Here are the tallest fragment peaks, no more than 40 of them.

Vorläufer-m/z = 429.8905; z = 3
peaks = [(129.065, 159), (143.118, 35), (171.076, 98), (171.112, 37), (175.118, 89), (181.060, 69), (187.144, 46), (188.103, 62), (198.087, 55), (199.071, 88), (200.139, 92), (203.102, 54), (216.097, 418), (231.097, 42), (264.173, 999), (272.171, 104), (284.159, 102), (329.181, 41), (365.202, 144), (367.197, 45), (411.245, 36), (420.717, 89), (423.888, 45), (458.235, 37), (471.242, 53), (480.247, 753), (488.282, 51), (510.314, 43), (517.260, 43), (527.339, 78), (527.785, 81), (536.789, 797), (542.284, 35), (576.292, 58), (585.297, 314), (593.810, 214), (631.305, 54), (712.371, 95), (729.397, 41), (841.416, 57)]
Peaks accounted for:
y1 175.118
a2 188.103
b2-H2O 198.087
b2-NH3 199.071
int(TE-CO) 203.102
b2 216.097
int(TE) 231.097
y4(2+) 264.173
y2 272.171
b3 329.181
y6(2+) 365.202
y3-NH3 411.245
y7-H2O(2+) 420.717
precursor-H2O(3+) 423.888
int(SDVR) 458.235
y8-H2O(2+) 471.242
y8(2+) 480.247
y4-NH3 510.314
y4 527.339
y9-H2O(2+) 527.785
y9(2+) 536.789
y10-NH3(2+) 585.297
y10(2+) 593.810
y6-NH3 712.371
y6 729.397
y7-NH3 841.416
Hits:
- TNLTESDVRPR [0.99]
Molecular formula: C52H90N18O20
Matched intensity: 84%
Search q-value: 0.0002
Taxon: Nitrososphaera viennensis
Stretches of unproven order: T4-E5, S6-D7, V8-R9

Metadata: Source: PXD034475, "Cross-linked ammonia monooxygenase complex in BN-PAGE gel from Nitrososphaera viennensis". The sample derives from Nitrososphaera viennensis EN76. The sample: strain: EN76; material: membrane protein complex (ammonia monooxygenase band); treatment: DSSO cross-linking; medium: freshwater medium with ammonium chloride and pyruvate, continuous culture; extract: DDM membrane extract, BN-PAGE band 7. Proteolysis: trypsin. Acquisition: HCD on Q Exactive HF.